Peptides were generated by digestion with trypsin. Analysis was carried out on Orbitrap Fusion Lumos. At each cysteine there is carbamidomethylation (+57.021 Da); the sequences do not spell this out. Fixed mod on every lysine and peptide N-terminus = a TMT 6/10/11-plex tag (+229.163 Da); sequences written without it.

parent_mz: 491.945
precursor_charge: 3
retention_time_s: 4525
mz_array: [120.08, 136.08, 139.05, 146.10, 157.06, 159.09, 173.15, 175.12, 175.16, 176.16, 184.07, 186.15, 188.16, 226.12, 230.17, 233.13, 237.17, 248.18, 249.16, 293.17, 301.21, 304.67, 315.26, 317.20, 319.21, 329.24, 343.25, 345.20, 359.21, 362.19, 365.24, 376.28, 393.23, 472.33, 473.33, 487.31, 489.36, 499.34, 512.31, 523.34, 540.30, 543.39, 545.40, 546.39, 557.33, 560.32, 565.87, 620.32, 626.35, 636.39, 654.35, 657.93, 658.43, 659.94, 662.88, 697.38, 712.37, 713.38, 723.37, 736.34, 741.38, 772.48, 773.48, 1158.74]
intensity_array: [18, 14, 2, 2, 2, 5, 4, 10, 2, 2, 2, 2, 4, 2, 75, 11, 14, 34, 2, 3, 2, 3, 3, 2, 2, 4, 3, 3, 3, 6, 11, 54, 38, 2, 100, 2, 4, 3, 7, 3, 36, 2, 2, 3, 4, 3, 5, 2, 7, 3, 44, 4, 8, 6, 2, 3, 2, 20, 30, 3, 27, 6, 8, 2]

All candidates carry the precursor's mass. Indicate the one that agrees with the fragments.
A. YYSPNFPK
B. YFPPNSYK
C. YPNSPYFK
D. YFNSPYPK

(D)
Number of matched b and y ions: 4 for A, 3 for B, 3 for C and 8 for D.

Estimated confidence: firm
Fragment matches:
  120.08 immonium F
  136.08 immonium Y
  230.17 intact tag
  237.17 y2 2+
  365.24 a1
  376.28 y1
  393.23 b1
  473.33 y2
  512.31 a2
  540.30 b2
  626.35 a3
  636.39 y3
  654.35 b3
  713.38 a4
  723.37 b4-H2O
  741.38 b4